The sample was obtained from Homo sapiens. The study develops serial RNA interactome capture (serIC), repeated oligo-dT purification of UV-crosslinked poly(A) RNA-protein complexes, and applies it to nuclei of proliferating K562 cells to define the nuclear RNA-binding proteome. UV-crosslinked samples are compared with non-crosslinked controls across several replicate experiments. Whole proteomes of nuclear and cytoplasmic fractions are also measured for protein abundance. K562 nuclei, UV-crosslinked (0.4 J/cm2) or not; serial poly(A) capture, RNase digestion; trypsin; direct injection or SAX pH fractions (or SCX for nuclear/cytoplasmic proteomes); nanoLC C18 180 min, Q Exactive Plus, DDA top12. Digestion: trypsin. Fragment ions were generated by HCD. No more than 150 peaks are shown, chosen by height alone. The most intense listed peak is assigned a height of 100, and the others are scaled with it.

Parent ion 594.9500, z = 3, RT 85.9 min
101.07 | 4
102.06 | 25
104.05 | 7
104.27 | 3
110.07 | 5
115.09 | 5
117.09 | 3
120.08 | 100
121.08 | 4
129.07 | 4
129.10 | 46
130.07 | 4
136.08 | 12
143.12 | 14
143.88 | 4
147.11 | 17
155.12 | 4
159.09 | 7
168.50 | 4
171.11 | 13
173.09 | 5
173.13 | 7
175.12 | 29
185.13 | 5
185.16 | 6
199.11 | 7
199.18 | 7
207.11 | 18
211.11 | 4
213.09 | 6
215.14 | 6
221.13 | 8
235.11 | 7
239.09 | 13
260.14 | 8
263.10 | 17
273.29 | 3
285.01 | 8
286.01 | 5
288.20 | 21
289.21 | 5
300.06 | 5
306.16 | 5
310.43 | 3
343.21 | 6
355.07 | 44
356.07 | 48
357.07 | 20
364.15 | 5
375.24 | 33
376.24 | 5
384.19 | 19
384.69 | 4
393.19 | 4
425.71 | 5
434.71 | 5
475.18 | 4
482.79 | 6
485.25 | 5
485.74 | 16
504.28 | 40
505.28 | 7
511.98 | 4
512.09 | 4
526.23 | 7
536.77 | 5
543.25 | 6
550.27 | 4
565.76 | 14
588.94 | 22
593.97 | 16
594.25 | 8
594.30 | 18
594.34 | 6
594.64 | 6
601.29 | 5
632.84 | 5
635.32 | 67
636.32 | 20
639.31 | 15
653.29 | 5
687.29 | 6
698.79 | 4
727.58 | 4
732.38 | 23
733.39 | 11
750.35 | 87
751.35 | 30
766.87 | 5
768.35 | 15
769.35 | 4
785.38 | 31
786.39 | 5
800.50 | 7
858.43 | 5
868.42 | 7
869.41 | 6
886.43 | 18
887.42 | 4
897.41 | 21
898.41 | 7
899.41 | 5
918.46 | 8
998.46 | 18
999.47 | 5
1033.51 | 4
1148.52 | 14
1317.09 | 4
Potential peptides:
1. QEREIETFDMESLR (confident)
PTMs: none; Formula: C74H119N21O28S; Calculated monoisotopic mass: 1781.8254 Da; Mass error: +1.5 ppm; Intensity explained: 57%; Protein match: Serine/threonine-protein kinase TAO3 (TAOK3, Q9H2K8); Species: Homo sapiens; Observed mass: 1781.828 Da
Peaks accounted for:
101.07 → a1
102.06 → immonium E
104.05 → immonium M
120.08 → immonium F
121.08 → immonium F+i
175.12 → y1
235.11 → internal FD-28
263.10 → internal FD
288.20 → y2
289.21 → y2+i
364.15 → internal TFD
375.24 → y3
376.24 → y3+i
384.19 → b6-18^2
384.69 → b6-18^2+i
393.19 → b6^2
434.71 → b7-18^2
504.28 → y4
505.28 → y4+i
526.23 → b4-17
543.25 → b4
565.76 → b9-18^2
588.94 → precursor-18^3
635.32 → y5
636.32 → y5+i
639.31 → b5-17
750.35 → y6
751.35 → y6+i
768.35 → b6-17
769.35 → b6-17+i
785.38 → b6
786.39 → b6+i
858.43 → a7
868.42 → b7-18
869.41 → b7-17
886.43 → b7
887.42 → b7+i
897.41 → y7
898.41 → y7+i
899.41 → y7+2i
998.46 → y8
999.47 → y8+i
1148.52 → b9